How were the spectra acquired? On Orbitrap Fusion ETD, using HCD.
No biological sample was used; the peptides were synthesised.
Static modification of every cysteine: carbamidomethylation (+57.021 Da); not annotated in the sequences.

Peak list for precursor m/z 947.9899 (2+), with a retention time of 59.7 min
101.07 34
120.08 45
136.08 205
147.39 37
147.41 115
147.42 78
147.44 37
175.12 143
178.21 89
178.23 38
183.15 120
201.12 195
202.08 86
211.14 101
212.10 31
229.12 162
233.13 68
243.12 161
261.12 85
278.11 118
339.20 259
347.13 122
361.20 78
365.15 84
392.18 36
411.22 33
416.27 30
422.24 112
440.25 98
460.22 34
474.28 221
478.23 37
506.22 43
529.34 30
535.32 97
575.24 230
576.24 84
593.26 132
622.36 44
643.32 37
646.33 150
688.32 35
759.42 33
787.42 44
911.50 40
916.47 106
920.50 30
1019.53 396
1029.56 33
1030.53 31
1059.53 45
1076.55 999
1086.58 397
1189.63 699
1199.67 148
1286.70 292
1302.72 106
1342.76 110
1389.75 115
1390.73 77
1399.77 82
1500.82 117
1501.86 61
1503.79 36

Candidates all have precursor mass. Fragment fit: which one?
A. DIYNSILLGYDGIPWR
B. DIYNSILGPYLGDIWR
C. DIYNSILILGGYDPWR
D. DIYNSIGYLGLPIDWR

It's B: DIYNSILGPYLGDIWR.

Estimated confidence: 0.99
Labelled peaks:
- y9, 1076.55
- y10, 1189.63
- y8, 1019.53
- b5-H2O, 575.24
- y3, 474.28
- Y immonium, 136.08
- a2, 201.12
- b2, 229.12
- y5, 646.33
- y1, 175.12
- b5, 593.26
- int YNS-H2O, 347.13
- int YN, 278.11
- y12, 1389.75
- y11, 1302.72
- int NS, 202.08
- int PY, 261.12
- b5-NH3, 576.24
- int YNS, 365.15
- y2, 361.20
- y12 M+1, 1390.73
- int PY-CO, 233.13
- y9-NH3, 1059.53
- b4, 506.22
- a4, 478.23
- y13, 1503.79
- b3, 392.18
- b6-H2O, 688.32
- y6, 759.42